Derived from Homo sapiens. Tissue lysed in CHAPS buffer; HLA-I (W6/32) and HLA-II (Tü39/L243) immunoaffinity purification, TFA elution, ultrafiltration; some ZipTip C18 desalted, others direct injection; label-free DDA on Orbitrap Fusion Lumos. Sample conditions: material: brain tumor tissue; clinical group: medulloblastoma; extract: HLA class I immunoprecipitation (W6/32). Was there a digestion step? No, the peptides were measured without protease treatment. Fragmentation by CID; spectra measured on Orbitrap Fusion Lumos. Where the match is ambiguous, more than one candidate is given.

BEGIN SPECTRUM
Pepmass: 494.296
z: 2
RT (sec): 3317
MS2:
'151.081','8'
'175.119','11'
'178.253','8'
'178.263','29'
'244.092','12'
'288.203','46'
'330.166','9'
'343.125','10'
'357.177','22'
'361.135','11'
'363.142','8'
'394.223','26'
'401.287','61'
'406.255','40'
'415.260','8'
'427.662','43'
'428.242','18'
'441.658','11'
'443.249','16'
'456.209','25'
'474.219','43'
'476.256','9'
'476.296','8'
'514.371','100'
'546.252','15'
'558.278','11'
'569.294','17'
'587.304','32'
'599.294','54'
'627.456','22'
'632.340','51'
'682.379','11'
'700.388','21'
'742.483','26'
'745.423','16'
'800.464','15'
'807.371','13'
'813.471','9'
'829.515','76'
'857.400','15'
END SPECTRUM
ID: SASDILILR (prob. 0.99)
PTMs: none
Elemental formula: C43H78N12O14
Calculated monoisotopic mass: 986.5760 Da
Cleavages seen: 7 of 8
From protein: Mitotic deacetylase-associated SANT domain protein (MIDEAS, Q6PJG2)
Species: Homo sapiens
Neutral mass: 986.577 Da
Order not fixed by the main ion series: S1-A2
Peaks accounted for:
y_1	175.119
y_2	288.203
y_3	401.287
y_4	514.371
y_5	627.456
y_6	742.483
y_7	829.515
y_7++	415.260
b_4	361.135
b_5	474.219
b_6	587.304
b_7	700.388
b_8	813.471
y_7-H2O++	406.255
b_4-H2O	343.125
b_5-H2O	456.209
b_6-H2O	569.294
b_7-H2O	682.379